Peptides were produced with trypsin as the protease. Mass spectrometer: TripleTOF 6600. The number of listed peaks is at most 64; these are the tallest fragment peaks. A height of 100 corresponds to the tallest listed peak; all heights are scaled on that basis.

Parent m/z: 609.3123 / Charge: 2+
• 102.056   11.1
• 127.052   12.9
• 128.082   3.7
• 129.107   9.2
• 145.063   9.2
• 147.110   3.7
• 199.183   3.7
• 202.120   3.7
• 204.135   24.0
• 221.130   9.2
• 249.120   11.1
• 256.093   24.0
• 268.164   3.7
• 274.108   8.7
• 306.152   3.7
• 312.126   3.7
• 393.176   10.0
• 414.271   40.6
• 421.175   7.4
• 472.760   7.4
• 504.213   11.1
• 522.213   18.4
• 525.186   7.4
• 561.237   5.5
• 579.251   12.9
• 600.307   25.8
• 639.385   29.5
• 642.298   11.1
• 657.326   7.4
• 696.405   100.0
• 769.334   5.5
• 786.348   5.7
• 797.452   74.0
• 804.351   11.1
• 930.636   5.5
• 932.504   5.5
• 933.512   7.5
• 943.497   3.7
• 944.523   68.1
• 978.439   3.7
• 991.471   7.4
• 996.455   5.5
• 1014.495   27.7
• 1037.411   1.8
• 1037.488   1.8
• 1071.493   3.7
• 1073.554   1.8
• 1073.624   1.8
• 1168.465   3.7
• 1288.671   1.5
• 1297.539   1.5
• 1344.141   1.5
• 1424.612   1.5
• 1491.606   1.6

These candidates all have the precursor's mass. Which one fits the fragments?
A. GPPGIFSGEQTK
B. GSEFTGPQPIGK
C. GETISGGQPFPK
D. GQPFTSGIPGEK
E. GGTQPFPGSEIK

It's B: GSEFTGPQPIGK. Tally of matched b and y ions: 1 for A, 16 for B, 1 for C, 1 for D and 1 for E.

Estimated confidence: confident
What each peak is: 204.135 -> y2 | 414.271 -> y4 | 639.385 -> y6 | 696.405 -> y7 | 797.452 -> y8 | 944.523 -> y9 | 472.760 -> y9++ | 1073.554 -> y10 | 145.063 -> b2 | 274.108 -> b3 | 421.175 -> b4 | 522.213 -> b5 | 579.251 -> b6 | 804.351 -> b8 | 1014.495 -> b10 | 1071.493 -> b11 | 127.052 -> b2-H2O | 256.093 -> b3-H2O | 504.213 -> b5-H2O | 561.237 -> b6-H2O | 786.348 -> b8-H2O | 393.176 -> a4 | 600.307 -> parent-H2O++ | 268.164 -> int(PIG) | 102.056 -> Imm-E